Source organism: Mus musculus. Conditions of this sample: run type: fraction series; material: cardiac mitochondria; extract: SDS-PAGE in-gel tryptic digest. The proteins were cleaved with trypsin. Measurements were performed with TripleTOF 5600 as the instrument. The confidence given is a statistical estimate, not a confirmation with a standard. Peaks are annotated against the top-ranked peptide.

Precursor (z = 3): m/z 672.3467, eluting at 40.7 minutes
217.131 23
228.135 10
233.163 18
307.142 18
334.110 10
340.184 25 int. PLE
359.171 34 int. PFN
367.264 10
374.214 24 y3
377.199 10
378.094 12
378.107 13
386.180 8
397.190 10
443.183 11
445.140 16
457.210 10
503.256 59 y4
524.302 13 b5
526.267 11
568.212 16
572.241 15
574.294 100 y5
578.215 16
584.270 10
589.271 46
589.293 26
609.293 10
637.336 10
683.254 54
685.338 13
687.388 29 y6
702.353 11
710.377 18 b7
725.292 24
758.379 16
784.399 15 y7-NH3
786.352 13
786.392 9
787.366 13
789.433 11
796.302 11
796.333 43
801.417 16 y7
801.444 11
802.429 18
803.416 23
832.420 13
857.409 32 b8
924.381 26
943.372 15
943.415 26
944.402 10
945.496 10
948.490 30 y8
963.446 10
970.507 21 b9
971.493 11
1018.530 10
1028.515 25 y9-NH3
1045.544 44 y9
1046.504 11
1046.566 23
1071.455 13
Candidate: IAPLEEGM[Oxidation]LPFNLAEAQR
P(correct): 0.99
Formula: C89H143N23O28S
Monoisotopic mass: 2014.0194 Da
Error: -0.5 ppm
Share of listed intensity explained: 38%
Source protein: Electrogenic aspartate/glutamate antiporter SLC25A13, mitochondrial (Slc25a13, Q9QXX4)
Position in protein: 293-310
Observed mass: 2014.018 Da